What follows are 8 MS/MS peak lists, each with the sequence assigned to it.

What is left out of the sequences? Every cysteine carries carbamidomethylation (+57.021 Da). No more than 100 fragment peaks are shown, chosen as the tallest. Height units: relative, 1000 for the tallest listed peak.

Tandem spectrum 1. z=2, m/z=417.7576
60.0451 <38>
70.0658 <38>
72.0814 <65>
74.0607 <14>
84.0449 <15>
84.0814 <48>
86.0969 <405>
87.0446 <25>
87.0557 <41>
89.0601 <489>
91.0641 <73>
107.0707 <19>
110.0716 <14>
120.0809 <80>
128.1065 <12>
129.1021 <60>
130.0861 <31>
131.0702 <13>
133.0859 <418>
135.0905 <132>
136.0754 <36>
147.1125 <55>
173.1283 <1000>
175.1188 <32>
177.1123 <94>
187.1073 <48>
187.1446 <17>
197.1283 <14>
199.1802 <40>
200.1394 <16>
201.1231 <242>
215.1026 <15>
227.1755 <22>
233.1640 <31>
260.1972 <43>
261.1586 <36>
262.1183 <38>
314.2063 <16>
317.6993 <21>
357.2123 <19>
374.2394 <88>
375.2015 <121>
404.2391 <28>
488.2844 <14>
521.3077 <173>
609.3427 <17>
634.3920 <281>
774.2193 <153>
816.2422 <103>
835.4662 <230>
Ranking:
1. SLLFNLK: very high, 98%
Precursor error: -0.5 ppm
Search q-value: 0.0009
Identified fragments: [(173.1283, "a2"), (86.0969, "immonium L/I"), (634.3920, "y5"), (201.1231, "b2"), (521.3077, "y4"), (375.2015, "LFN internal"), (374.2394, "y3"), (120.0809, "immonium F"), (129.1021, "y1-18"), (147.1125, "y1"), (84.0814, "immonium K-17"), (260.1972, "y2"), (87.0557, "immonium N"), (199.1802, "LL-28 internal"), (262.1183, "FN internal"), (60.0451, "a1"), (261.1586, "y4^2"), (130.0861, "y1-17"), (227.1755, "LL internal"), (317.6993, "y5^2"), (357.2123, "y3-17"), (314.2063, "b3"), (488.2844, "LLFN internal")]

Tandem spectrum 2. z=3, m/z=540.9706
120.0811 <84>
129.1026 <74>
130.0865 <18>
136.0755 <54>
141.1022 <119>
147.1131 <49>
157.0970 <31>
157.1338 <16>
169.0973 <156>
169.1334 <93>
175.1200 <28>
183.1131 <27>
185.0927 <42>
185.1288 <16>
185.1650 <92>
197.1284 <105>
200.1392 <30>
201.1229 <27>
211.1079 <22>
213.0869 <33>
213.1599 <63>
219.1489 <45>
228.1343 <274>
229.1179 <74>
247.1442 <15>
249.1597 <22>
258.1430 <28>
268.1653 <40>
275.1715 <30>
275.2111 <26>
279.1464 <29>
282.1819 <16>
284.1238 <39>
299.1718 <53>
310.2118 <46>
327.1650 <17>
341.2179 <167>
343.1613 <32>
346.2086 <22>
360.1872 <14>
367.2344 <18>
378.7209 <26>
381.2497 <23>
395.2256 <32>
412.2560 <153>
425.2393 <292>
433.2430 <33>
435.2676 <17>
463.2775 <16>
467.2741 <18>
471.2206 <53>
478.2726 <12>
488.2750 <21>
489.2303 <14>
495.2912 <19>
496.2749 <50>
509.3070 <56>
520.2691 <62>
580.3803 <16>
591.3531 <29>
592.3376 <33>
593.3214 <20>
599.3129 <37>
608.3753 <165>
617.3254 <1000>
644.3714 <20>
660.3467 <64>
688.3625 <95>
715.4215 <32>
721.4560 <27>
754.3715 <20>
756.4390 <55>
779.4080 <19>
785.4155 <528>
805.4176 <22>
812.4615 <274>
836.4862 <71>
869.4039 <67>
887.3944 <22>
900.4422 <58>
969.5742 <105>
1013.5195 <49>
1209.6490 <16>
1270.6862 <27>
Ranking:
1. INIAPVLDPAPSSAQK: very high, 99%
Precursor error: +1.0 ppm
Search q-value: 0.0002
Identified fragments: [(617.3254, "y6"), (785.4155, "y8"), (425.2393, "PVLD internal"), (228.1343, "b2"), (341.2179, "b3"), (608.3753, "b6"), (169.0973, "AP internal"), (412.2560, "b4"), (141.1022, "AP-28 internal"), (197.1284, "PV internal"), (688.3625, "y7"), (169.1334, "PV-28 internal"), (185.1650, "VL-28 internal"), (229.1179, "LD internal"), (129.1026, "y1-18"), (836.4862, "b8"), (213.1599, "VL internal"), (520.2691, "y5"), (900.4422, "y9"), (509.3070, "b5"), (471.2206, "PSSAQ internal"), (299.1718, "NIA internal"), (1013.5195, "y10"), (147.1131, "y1"), (310.2118, "PVL internal"), (185.0927, "PS internal"), (268.1653, "APV internal"), (284.1238, "DPA internal"), (599.3129, "y6-18"), (213.0869, "DP internal"), (433.2430, "y4"), (343.1613, "APSS internal"), (395.2256, "b4-17"), (157.0970, "PS-28 internal"), (200.1392, "a2"), (275.1715, "y2"), (591.3531, "b6-17"), (258.1430, "y2-17"), (721.4560, "b7"), (201.1229, "LD-28 internal"), (381.2497, "IAPV internal"), (211.1079, "b2-17"), (346.2086, "y3"), (130.0865, "y1-17"), (157.1338, "IA-28 internal"), (282.1819, "IAP internal"), (580.3803, "a6"), (185.1288, "IA internal"), (1209.6490, "y12")]

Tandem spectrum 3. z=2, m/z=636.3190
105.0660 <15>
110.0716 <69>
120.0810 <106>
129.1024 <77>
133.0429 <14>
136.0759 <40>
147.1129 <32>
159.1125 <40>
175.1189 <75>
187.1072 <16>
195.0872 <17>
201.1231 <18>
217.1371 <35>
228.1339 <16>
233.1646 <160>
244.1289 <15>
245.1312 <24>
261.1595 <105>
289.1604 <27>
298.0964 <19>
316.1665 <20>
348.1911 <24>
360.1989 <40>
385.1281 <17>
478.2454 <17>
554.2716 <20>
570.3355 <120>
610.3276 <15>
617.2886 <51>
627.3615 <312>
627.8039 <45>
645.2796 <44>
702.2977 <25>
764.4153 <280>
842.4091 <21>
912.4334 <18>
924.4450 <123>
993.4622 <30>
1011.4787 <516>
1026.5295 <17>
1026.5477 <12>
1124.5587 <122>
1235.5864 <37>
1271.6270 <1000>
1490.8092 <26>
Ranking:
1. FLSCHGPLANR: very high, 99%
Precursor error: -0.5 ppm
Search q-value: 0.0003
Identified fragments: [(1271.6270, "precursor"), (1011.4787, "y9"), (627.3615, "y6"), (764.4153, "y7"), (233.1646, "a2"), (924.4450, "y8"), (1124.5587, "y10"), (570.3355, "y5"), (120.0810, "immonium F"), (261.1595, "b2"), (175.1189, "y1"), (110.0716, "immonium H"), (617.2886, "a5"), (627.8039, "precursor-17^2"), (645.2796, "b5"), (360.1989, "y3"), (993.4622, "y9-18"), (289.1604, "y2"), (702.2977, "b6"), (348.1911, "b3"), (554.2716, "y10-17^2"), (298.0964, "CH internal"), (912.4334, "b8"), (201.1231, "LS internal"), (195.0872, "HG internal"), (385.1281, "SCH internal"), (610.3276, "y6-17"), (133.0429, "immonium C(cam)")]

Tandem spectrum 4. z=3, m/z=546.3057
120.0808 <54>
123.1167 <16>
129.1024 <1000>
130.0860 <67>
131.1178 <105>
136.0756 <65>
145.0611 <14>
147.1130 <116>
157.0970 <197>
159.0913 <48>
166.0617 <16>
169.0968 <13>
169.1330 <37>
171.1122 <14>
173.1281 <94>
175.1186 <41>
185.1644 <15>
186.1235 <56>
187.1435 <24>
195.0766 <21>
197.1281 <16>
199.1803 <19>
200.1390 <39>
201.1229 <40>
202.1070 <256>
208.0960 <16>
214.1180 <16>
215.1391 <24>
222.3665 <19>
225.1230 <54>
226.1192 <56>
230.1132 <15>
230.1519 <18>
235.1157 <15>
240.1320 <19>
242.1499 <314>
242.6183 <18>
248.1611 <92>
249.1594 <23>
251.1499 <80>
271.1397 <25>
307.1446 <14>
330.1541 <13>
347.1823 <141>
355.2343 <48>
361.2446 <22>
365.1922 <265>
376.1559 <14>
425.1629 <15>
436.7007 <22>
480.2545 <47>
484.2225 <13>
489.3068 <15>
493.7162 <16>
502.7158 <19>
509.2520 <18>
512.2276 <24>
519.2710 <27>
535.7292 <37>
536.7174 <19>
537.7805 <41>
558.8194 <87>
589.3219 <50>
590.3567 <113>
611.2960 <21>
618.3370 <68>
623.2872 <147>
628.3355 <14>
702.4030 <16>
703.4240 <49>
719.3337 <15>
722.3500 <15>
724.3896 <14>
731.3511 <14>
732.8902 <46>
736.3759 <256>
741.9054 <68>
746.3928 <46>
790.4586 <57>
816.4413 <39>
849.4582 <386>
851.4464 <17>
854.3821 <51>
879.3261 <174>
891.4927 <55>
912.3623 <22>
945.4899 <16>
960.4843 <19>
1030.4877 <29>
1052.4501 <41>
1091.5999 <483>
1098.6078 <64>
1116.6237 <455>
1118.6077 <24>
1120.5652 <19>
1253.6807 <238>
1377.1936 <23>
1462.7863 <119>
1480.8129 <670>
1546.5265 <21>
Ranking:
1. GVNLHPQTSLTQLTK: very high, 99%
Precursor error: +0.5 ppm
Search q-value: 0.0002
Identified fragments: [(129.1024, "a2"), (1480.8129, "y13"), (1116.6237, "y10"), (242.1499, "QL internal"), (365.1922, "b7-17^2"), (1253.6807, "y11"), (157.0970, "b2"), (1462.7863, "y13-18"), (147.1130, "y1"), (590.3567, "y5"), (173.1281, "SL-28 internal"), (248.1611, "y2"), (558.8194, "y10^2"), (251.1499, "LH internal"), (618.3370, "b6"), (130.0860, "y1-17"), (1098.6078, "y10-18"), (790.4586, "y7"), (226.1192, "PQ internal"), (186.1235, "VN-28 internal"), (703.4240, "y6"), (746.3928, "b7"), (201.1229, "SL internal"), (271.1397, "b3"), (215.1391, "LT internal"), (187.1435, "LT-28 internal"), (361.2446, "y3"), (230.1519, "y2-18"), (197.1281, "LT-18 internal"), (214.1180, "VN internal"), (489.3068, "y4"), (230.1132, "QT internal")]

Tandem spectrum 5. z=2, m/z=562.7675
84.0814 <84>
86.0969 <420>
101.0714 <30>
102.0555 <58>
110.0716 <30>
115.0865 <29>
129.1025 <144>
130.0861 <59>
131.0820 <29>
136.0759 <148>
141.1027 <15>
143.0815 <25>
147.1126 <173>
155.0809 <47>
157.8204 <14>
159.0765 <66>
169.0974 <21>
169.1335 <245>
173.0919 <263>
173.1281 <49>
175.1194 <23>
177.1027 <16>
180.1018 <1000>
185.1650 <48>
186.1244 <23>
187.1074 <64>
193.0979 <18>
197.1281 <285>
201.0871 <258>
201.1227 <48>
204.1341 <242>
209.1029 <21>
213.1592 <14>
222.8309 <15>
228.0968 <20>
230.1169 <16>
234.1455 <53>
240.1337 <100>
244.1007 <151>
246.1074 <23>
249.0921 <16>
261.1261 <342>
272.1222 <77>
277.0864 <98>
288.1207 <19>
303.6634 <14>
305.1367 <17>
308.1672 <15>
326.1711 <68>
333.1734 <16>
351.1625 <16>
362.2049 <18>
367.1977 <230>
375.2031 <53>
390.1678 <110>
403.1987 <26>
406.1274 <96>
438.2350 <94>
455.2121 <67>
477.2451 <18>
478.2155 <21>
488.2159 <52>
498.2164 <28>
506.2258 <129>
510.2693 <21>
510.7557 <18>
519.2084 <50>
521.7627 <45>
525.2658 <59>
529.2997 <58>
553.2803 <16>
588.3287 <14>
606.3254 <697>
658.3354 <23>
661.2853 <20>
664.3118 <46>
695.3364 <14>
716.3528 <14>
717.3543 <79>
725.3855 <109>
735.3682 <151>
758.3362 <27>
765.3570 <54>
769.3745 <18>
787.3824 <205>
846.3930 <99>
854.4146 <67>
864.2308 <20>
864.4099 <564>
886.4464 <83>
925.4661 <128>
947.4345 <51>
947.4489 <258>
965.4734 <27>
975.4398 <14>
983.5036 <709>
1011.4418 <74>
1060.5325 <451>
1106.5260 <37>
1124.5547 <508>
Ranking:
1. LM(+15.99)EEPAAYGK: very high, 99%
Precursor error: -1.3 ppm
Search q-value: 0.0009
Identified fragments: [(606.3254, "y6"), (864.4099, "y8"), (86.0969, "immonium L/I"), (261.1261, "b2"), (197.1281, "b2-64"), (947.4489, "y9-64"), (204.1341, "y2"), (367.1977, "y3"), (147.1126, "y1"), (735.3682, "y7"), (136.0759, "immonium Y"), (129.1025, "y1-18"), (506.2258, "y9^2"), (390.1678, "b3"), (240.1337, "PAA internal"), (846.3930, "y8-18"), (406.1274, "M(+15.99)EE internal"), (438.2350, "y4"), (84.0814, "immonium K-17"), (717.3543, "y7-18"), (1011.4418, "y9"), (326.1711, "b3-64"), (455.2121, "b4-64"), (187.1074, "y2-17"), (130.0861, "y1-17"), (102.0555, "immonium E"), (519.2084, "b4"), (758.3362, "b7"), (403.1987, "PAAY internal"), (186.1244, "y2-18"), (303.6634, "y6^2")]

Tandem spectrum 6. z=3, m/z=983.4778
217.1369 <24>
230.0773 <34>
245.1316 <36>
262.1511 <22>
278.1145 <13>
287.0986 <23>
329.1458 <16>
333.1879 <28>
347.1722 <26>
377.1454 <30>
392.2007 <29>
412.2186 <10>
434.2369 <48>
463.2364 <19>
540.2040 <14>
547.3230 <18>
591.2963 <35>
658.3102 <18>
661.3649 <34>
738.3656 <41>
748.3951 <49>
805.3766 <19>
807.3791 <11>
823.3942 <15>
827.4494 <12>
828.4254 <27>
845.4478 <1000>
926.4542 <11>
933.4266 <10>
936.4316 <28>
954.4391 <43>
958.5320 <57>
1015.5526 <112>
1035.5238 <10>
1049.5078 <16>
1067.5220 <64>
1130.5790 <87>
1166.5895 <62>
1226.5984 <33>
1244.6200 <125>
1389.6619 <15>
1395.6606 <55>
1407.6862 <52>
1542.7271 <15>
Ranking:
1. LMFAQFSELVNDFYNNGLPSNLTASR: very high, 99%
Precursor error: -2.0 ppm
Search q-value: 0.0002
Identified fragments: [(845.4478, "y8"), (1015.5526, "y10"), (1067.5220, "b9"), (1166.5895, "b10"), (958.5320, "y9"), (1395.6606, "b12"), (748.3951, "y7"), (434.2369, "y4"), (954.4391, "b8"), (738.3656, "b6"), (245.1316, "b2"), (591.2963, "b5"), (230.0773, "ND internal"), (661.3649, "y6"), (377.1454, "NDF internal"), (392.2007, "b3"), (936.4316, "b8-18"), (333.1879, "y3"), (828.4254, "y8-17"), (347.1722, "FAQ internal"), (217.1369, "a2"), (262.1511, "y2"), (463.2364, "b4"), (547.3230, "y5"), (1049.5078, "b9-18"), (329.1458, "VND internal"), (1542.7271, "b13"), (278.1145, "YN internal"), (807.3791, "b7-18"), (412.2186, "LPSN internal")]

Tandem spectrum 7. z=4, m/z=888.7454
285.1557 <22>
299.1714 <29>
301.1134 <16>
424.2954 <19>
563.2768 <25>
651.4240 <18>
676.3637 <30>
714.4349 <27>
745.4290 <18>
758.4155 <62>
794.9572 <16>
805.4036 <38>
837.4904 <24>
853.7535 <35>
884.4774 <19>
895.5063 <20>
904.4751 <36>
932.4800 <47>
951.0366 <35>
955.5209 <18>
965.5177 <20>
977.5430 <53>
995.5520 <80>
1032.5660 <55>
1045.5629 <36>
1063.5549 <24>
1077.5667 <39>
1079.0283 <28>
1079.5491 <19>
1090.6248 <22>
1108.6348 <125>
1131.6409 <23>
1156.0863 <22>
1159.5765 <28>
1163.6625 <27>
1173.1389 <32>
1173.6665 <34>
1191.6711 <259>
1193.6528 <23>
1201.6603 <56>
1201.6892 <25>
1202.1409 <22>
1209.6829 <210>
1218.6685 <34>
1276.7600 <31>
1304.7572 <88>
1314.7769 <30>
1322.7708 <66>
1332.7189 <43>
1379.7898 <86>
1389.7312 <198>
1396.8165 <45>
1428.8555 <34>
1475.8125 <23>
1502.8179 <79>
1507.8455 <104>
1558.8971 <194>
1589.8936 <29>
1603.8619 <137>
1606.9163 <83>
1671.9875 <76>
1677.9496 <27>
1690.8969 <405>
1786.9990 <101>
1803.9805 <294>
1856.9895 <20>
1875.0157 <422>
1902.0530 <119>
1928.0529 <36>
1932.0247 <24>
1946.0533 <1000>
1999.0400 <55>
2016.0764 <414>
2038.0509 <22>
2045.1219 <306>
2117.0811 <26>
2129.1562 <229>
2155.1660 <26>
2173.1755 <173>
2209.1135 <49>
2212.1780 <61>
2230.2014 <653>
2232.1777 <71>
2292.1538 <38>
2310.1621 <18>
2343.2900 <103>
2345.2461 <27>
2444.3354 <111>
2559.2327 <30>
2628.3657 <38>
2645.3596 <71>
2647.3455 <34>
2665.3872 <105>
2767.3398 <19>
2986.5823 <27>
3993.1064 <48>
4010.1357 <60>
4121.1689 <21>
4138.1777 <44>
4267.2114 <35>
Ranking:
1. KPVVNLGGETLTIGQVAAISTIGNSVKVELSETAR: very high, 99%
Precursor error: -1.3 ppm
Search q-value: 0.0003
Identified fragments: [(1946.0533, "y19"), (2230.2014, "y22"), (1875.0157, "y18"), (1690.8969, "y16"), (2045.1219, "y20"), (1803.9805, "y17"), (1191.6711, "b12-18"), (1209.6829, "b12"), (1389.7312, "y13"), (2173.1755, "y21"), (1603.8619, "y15"), (1108.6348, "b11"), (2444.3354, "y24"), (1507.8455, "b15"), (2343.2900, "y23"), (1304.7572, "b13-18"), (1379.7898, "b14"), (1606.9163, "b16"), (995.5520, "b10"), (1502.8179, "y14"), (1322.7708, "b13"), (2212.1780, "y22-18"), (1032.5660, "y9"), (977.5430, "b10-18"), (1332.7189, "y12"), (805.4036, "y7"), (1928.0529, "y19-18"), (904.4751, "y8"), (1218.6685, "y11"), (676.3637, "y6"), (299.1714, "IGQ internal"), (1589.8936, "b16-17"), (1677.9496, "b17"), (2155.1660, "y21-18"), (563.2768, "y5"), (1131.6409, "y10"), (285.1557, "NLG internal"), (1090.6248, "b11-18"), (424.2954, "b4"), (651.4240, "b6"), (745.4290, "b15-18^2"), (794.9572, "b16-18^2")]

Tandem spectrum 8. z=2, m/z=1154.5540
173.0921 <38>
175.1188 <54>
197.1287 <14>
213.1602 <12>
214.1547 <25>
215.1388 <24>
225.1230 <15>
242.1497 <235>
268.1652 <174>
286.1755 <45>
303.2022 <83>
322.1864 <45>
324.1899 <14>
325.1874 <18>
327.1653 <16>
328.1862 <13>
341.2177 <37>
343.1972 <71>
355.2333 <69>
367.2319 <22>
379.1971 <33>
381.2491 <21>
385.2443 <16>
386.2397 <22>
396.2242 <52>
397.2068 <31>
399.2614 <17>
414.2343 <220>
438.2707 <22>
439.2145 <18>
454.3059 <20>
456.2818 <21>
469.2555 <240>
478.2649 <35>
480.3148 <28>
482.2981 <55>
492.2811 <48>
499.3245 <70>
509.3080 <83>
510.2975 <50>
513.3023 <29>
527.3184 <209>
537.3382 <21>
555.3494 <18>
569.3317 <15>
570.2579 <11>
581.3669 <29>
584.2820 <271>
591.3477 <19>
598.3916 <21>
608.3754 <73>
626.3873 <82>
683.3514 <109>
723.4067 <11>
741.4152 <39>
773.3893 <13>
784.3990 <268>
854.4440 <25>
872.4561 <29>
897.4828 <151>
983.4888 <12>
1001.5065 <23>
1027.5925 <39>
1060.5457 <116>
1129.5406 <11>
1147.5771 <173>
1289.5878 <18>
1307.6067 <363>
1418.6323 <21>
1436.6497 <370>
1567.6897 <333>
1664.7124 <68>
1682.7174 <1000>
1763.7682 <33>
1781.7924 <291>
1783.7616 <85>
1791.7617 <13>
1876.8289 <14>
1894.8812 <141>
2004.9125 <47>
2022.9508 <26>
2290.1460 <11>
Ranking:
1. ATLQLVDMECSYLTVDFFR: very high, 99%
Precursor error: +0.8 ppm
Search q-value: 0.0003
Identified fragments: [(1682.7174, "y13"), (1436.6497, "y11"), (1307.6067, "y10"), (1567.6897, "y12"), (1781.7924, "y14"), (584.2820, "y4"), (784.3990, "y6"), (469.2555, "y3"), (242.1497, "LQ internal"), (414.2343, "b4"), (527.3184, "b5"), (268.1652, "b3-18"), (1147.5771, "y9"), (897.4828, "y7"), (1894.8812, "y15"), (1060.5457, "y8"), (683.3514, "y5"), (509.3080, "b5-18"), (626.3873, "b6"), (608.3754, "b6-18"), (343.1972, "TLQ internal"), (499.3245, "a5"), (355.2333, "LQL internal"), (1664.7124, "y13-18"), (175.1188, "y1"), (396.2242, "b4-18"), (2004.9125, "y16-18"), (322.1864, "y2"), (286.1755, "b3"), (741.4152, "b7"), (173.0921, "b2"), (341.2177, "QLV internal"), (1763.7682, "y14-18"), (397.2068, "b4-17"), (872.4561, "b8"), (214.1547, "LQ-28 internal"), (854.4440, "b8-18"), (215.1388, "TL internal"), (386.2397, "a4"), (456.2818, "TLQL internal"), (598.3916, "a6"), (1418.6323, "y11-18"), (325.1874, "TLQ-18 internal"), (1289.5878, "y10-18"), (197.1287, "TL-18 internal"), (328.1862, "LVD internal"), (213.1602, "LV internal"), (983.4888, "b9-18"), (723.4067, "b7-18")]

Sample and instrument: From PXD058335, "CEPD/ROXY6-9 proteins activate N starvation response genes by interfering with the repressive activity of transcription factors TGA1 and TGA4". Species: Arabidopsis thaliana. The sample was digested using trypsin. Spectrometer: Q Exactive HF. Where isotope peaks gave a fragment's charge, it was converted to its singly charged m/z.